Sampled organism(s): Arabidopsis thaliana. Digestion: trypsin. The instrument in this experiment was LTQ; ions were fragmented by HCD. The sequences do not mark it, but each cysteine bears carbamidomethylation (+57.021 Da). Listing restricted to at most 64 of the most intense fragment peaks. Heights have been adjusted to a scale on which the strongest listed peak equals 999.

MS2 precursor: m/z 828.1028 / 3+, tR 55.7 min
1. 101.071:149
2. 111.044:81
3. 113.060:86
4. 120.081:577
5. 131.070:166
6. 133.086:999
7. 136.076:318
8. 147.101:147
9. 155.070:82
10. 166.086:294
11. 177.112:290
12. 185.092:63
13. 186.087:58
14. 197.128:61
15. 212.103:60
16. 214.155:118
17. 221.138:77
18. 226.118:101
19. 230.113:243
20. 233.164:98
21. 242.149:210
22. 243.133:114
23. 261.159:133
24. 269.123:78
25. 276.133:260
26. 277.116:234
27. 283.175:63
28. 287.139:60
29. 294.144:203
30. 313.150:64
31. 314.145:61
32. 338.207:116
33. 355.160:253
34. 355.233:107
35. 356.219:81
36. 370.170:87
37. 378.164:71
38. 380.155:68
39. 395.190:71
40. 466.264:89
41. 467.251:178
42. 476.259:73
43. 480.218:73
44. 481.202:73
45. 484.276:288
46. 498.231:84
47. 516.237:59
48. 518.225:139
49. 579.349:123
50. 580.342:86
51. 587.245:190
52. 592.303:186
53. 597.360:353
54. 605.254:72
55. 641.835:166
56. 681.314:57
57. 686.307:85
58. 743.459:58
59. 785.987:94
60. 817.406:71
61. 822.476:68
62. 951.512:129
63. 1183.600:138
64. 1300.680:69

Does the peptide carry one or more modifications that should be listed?
No modifications to list.

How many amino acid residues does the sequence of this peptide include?
The peptide has 22 residues.

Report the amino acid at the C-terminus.
The residue is phenylalanine (F).

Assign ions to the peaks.
101.071 is a1+, 120.081 is imm. F, 136.076 is imm. Y, 166.086 is y1+, 186.087 is internal-QG, 212.103 is internal-TQ-H2O, 214.155 is a2+, 226.118 is internal-PQ, 230.113 is internal-TQ, 233.164 is internal-LF-CO, 242.149 is b2+, 243.133 is internal-LE, 261.159 is internal-LF, 276.133 is y2-H2O+, 277.116 is y2-NH3+, 294.144 is y2+, 314.145 is internal-QGGA, 338.207 is b3-NH3+, 355.160 is internal-PQE, 355.233 is b3+, 356.219 is internal-LLE, 378.164 is y3-NH3+, 395.190 is y3+, 466.264 is b4-H2O+, 467.251 is b4-NH3+, 484.276 is b4+, 518.225 is internal-PQEY, 579.349 is b5-H2O+, 597.360 is b5+, 605.254 is internal-PQEYS, 681.314 is y7+, 822.476 is b7+, 951.512 is b8+, 1183.600 is b10-H2O+, 1300.680 is b11+

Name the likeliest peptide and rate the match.
QLLEIPQEYSVLFLQGGATTQF [0.99]

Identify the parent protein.
Phosphoserine aminotransferase 1, chloroplastic (PSAT1, Q96255), residues 128 to 149; number of other genes with the same peptide: 1.

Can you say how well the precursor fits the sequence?
Calculated m/z: 828.1003; error: +3.0 ppm.